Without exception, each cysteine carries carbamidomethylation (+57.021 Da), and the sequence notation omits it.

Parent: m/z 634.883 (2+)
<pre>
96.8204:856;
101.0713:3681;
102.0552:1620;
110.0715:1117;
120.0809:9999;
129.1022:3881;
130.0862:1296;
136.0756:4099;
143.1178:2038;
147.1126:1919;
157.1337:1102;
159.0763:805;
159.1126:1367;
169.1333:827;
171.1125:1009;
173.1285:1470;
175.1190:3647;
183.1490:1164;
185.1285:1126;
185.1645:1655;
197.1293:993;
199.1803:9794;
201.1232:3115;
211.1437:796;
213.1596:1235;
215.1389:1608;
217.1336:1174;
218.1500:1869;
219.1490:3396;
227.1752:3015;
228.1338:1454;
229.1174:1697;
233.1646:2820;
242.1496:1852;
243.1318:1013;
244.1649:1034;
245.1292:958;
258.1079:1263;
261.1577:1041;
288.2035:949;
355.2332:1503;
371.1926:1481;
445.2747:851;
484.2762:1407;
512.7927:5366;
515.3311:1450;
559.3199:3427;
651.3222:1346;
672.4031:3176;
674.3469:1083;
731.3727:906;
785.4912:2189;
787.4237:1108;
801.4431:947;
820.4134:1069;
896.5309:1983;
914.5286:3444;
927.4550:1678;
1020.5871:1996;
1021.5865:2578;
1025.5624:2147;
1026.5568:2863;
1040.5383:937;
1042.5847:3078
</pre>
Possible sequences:
1. LIQELINNIAK (prob. 0.99)
Formula: C57H101N15O17
Theoretical neutral mass: 1267.7500 Da
Backbone bonds with an ion: 8 of 10
Observed mass: 1267.751 Da
Order not fixed by the main ion series: N8-I9
Annotation: 199.1803: a2, 512.7927: y9-H2O++, 129.1022: y1-H2O, 101.0713: Q immonium, 914.5286: y8, 559.3199: y5, 672.4031: y6, 201.1232: y2-NH3, 1042.5847: y9, 227.1752: b2, 785.4912: y7, 1025.5624: y9-NH3, 147.1126: y1, 218.1500: y2, 102.0552: E immonium, 355.2332: b3, 371.1926: int(IQE), 484.2762: b4, 130.0862: y1-NH3, 445.2747: y4

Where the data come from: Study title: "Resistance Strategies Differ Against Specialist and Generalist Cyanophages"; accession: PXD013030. Sample conditions: organism: Synechococcus; treatment: cyanophage infection. The proteins had been digested by trypsin. Setup: Q Exactive, HCD.